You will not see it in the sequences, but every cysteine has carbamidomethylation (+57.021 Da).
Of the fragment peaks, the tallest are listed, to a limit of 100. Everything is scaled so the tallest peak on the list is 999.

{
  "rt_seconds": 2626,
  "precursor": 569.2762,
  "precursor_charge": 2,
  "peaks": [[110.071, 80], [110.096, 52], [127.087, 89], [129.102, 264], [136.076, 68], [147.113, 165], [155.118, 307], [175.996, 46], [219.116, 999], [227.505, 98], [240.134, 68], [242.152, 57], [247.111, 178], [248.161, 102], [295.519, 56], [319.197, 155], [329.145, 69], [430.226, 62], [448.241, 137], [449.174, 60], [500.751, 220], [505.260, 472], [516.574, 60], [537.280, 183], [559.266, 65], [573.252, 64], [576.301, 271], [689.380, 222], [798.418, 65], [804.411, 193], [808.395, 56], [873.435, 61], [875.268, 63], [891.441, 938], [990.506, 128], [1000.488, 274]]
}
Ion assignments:
mz,ion
147.113,y1+
248.161,y2+
319.197,y3+
448.241,y4+
576.301,y5+
689.380,y6+
804.411,y7+
891.441,y8+
990.506,y9+
247.111,b2+
449.174,b4+
129.102,y1-H2O+
430.226,y4-H2O+
559.266,y5-NH3+
873.435,y8-H2O+
219.116,a2+
537.280,precursor-CH4SO++
242.152,internal IQ
329.145,internal QEA
Candidate: M(ox)VSDIQEATK
Conf.: secure, 99%
PTMs: oxidation on M1; Chemical formula: C46H80N12O19S; Monoisotopic mass: 1136.5383 Da; Precursor mass error: -0.4 ppm; Share of listed intensity explained: 67%; Cleavages seen: 9 of 9; Organism: Saccharomyces cerevisiae; Neutral mass: 1136.538 Da; Peptide ends: one end was not made by the enzyme; Order taken from the database: none

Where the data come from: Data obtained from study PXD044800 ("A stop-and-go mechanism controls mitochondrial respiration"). Sample species: Saccharomyces cerevisiae. Protease used: trypsin. Instrument used: Orbitrap Exploris 480.